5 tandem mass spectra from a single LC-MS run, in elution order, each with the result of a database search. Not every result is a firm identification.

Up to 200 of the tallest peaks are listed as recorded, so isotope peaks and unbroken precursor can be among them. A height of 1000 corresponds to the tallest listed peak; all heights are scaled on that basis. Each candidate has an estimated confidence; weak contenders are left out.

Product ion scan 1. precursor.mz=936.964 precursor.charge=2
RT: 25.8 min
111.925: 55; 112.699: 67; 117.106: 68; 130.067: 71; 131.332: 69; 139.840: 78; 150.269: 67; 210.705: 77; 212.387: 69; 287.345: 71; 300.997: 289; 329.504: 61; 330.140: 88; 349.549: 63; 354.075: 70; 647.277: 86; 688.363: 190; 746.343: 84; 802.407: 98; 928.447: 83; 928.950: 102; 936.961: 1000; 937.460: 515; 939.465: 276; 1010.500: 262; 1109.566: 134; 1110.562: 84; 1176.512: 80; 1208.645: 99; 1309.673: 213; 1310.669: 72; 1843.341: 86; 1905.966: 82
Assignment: ASGNYATVVAHNPDTK(lac)R [0.90]
Explained intensity: 70%; Protein: Large ribosomal subunit protein uL2 (LOC113208498, A0A6J1SKL8)
Identified fragments: b4 at 330.140 | b7-H2O at 647.277 | y5 at 688.363 | b8-H2O at 746.343 | y6 at 802.407 | prec-NH3²⁺ at 928.447 | prec-NH3²⁺+i at 928.950 | prec²⁺ at 936.961 | prec²⁺+i at 937.460 | y7 at 939.465 | y8 at 1010.500 | y9 at 1109.566 | y9+i at 1110.562 | y10 at 1208.645 | y11 at 1309.673 | y11+i at 1310.669

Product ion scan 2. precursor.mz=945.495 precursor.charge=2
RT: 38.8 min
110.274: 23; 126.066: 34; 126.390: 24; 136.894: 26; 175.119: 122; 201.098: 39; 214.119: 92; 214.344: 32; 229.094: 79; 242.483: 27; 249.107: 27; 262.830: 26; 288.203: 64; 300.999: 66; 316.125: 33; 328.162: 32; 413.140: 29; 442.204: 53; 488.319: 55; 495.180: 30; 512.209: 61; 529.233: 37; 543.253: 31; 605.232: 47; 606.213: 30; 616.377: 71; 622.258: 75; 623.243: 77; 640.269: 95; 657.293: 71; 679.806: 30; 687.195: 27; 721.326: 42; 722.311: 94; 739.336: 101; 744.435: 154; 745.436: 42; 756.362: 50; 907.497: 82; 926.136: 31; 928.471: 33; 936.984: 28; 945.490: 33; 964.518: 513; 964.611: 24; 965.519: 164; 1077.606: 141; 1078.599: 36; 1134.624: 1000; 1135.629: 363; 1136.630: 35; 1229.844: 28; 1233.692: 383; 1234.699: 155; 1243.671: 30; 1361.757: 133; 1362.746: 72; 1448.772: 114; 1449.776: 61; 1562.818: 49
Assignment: VNNNSQVGLGYQQK(lac)LR [0.90]
Explained intensity: 82%
Identified fragments: y1 at 175.119 | int. NN-CO at 201.098 | b2 at 214.119 | int. NN at 229.094 | y2 at 288.203 | int. NNS at 316.125 | b3 at 328.162 | b4 at 442.204 | y3 at 488.319 | b5-NH3 at 512.209 | b5 at 529.233 | y4 at 616.377 | b6-NH3 at 640.269 | b6 at 657.293 | b7-NH3 at 739.336 | y5 at 744.435 | y5+i at 745.436 | b7 at 756.362 | y6 at 907.497 | prec-NH3²⁺ at 936.984 | prec²⁺ at 945.490 | y7 at 964.518 | y7+i at 965.519 | y8 at 1077.606 | y8+i at 1078.599 | y9 at 1134.624 | y9+i at 1135.629 | y9+2i at 1136.630 | y10 at 1233.692 | y10+i at 1234.699 | y11 at 1361.757 | y12 at 1448.772 | y12+i at 1449.776 | y13 at 1562.818

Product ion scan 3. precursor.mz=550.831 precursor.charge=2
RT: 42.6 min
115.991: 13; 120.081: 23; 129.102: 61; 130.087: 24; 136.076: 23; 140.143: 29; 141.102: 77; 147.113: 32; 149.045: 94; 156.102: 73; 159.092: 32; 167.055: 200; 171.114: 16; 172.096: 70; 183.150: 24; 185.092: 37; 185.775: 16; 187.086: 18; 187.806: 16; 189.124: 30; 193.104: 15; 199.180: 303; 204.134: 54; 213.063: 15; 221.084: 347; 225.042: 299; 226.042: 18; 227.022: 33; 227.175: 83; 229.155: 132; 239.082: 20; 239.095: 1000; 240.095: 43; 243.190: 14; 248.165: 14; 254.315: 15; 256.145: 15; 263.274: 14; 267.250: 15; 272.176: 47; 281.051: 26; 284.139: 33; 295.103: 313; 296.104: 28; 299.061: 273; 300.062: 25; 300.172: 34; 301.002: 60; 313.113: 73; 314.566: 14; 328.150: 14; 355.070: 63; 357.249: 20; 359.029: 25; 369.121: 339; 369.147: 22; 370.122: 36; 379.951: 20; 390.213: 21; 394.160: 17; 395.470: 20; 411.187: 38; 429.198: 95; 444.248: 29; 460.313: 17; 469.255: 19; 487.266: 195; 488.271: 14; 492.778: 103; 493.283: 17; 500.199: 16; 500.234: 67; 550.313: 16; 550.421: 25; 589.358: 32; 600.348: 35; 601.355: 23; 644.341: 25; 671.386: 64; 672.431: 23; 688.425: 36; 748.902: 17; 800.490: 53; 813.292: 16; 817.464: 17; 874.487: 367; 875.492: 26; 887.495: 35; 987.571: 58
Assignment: LLGEVEK(lac)LK [0.75] / other [0.25]
Identified fragments: y1-H2O at 129.102 | y1-NH3 at 130.087 | y1 at 147.113 | a2 at 199.180 | b2 at 227.175 | y3 at 460.313 | y4 at 589.358 | y5 at 688.425 | y6 at 817.464 | y7 at 874.487 | y7+i at 875.492 | y8 at 987.571

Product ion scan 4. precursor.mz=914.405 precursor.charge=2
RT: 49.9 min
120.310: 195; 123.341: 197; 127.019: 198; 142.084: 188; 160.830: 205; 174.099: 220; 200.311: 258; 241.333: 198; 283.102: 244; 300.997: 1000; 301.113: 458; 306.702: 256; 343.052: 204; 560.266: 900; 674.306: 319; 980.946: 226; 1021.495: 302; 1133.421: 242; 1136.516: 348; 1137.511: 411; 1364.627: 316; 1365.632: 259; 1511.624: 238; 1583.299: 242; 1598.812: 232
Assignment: DGQYDLDFK(lac)NPNSDK [0.40] / other [0.60]
Identified fragments: b3-H2O at 283.102 | b3 at 301.113 | y5 at 560.266 | y6 at 674.306 | y8 at 1021.495 | y9 at 1136.516 | y9+i at 1137.511 | y11 at 1364.627 | y11+i at 1365.632

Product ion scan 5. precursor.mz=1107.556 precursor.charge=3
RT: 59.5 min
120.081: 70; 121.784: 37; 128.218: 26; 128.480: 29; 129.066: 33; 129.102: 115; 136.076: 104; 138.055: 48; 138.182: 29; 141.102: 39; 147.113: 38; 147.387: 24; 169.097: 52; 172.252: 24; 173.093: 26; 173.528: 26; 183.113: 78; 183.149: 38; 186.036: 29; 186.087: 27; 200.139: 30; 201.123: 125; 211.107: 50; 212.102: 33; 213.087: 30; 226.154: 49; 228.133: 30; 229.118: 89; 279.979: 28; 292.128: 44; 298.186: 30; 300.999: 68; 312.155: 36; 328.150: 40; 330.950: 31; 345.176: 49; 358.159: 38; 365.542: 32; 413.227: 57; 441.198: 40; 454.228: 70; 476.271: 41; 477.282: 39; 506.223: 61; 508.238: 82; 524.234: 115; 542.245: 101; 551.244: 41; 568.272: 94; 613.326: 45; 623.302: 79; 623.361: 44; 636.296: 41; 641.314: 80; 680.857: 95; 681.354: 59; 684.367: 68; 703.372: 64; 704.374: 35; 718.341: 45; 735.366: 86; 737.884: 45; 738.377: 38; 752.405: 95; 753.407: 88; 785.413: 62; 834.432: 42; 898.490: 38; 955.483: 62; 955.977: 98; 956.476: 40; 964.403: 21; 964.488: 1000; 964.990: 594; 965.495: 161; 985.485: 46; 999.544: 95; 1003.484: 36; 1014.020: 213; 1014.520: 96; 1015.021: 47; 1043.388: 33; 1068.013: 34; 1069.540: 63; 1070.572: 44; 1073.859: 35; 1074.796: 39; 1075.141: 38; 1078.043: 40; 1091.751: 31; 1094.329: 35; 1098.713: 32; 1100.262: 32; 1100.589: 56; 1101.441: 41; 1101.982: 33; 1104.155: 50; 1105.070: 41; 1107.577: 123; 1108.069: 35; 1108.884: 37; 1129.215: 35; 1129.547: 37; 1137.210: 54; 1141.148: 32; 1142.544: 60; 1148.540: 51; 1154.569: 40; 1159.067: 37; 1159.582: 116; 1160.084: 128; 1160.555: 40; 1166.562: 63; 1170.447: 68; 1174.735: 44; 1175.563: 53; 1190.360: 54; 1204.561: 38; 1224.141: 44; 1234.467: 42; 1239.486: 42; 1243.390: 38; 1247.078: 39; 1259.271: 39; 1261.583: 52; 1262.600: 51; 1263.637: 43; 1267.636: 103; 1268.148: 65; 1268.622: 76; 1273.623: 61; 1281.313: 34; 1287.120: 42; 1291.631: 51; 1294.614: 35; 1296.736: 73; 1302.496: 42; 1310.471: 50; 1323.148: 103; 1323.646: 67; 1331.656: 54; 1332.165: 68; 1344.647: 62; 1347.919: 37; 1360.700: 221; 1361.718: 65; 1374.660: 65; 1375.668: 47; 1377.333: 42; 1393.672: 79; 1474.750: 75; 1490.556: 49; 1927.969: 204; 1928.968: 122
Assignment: EVETTVQ(deam)K(hib)YQVPGGLENPYTTLTAHDLTK as its M+1 isotope [0.85] / other [0.15]
Explained intensity: 49%; Protein: Alpha-actinin, sarcomeric (LOC113207941, A0A6J1SIE8)
Identified fragments: y1-H2O at 129.102 | Y immonium at 136.076 | y1 at 147.113 | int. TA at 173.093 | int. QV-CO at 200.139 | a2 at 201.123 | b2-H2O at 211.107 | int. NP at 212.102 | int. QV at 228.133 | b2 at 229.118 | int. YQ at 292.128 | b3 at 358.159 | b4-H2O at 441.198 | int. LENP at 454.228 | y4 at 476.271 | b5-H2O at 542.245 | int. PGGLEN at 568.272 | y5 at 613.326 | b6-H2O at 641.314 | y12²⁺ at 680.857 | y12²⁺+i at 681.354 | y6 at 684.367 | y13²⁺ at 737.884 | y7 at 785.413 | y8 at 898.490 | y18-H2O²⁺ at 955.483 | y18-NH3²⁺ at 955.977 | y18-NH3²⁺+i at 956.476 | y18²⁺ at 964.488 | y18²⁺+i at 964.990 | y18²⁺+2i at 965.495 | y9 at 999.544 | y19²⁺ at 1014.020 | y19²⁺+i at 1014.520 | y19²⁺+2i at 1015.021 | y20-NH3²⁺ at 1069.540 | y20²⁺ at 1078.043 | b9-NH3 at 1148.540 | y21²⁺ at 1159.582 | y21²⁺+i at 1160.084 | y12 at 1360.700 | b11-H2O at 1374.660 | b11-H2O+i at 1375.668 | y13 at 1474.750 | y18 at 1927.969 | y18+i at 1928.968

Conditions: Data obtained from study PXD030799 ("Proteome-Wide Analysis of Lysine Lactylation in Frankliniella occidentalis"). Origin (species): Frankliniella sp. BIOUG14947-G11. Survey of lysine lactylation across the proteome of the western flower thrips, a vector of plant viruses. Whole thrips proteins were digested and lactylated peptides were enriched with an anti-lactyllysine antibody; there are no experimental groups. Sample details: material: whole insect; extract: anti-lactyllysine immunoaffinity enrichment. Digest: trypsin. How were the spectra acquired? On Q Exactive HF, using HCD.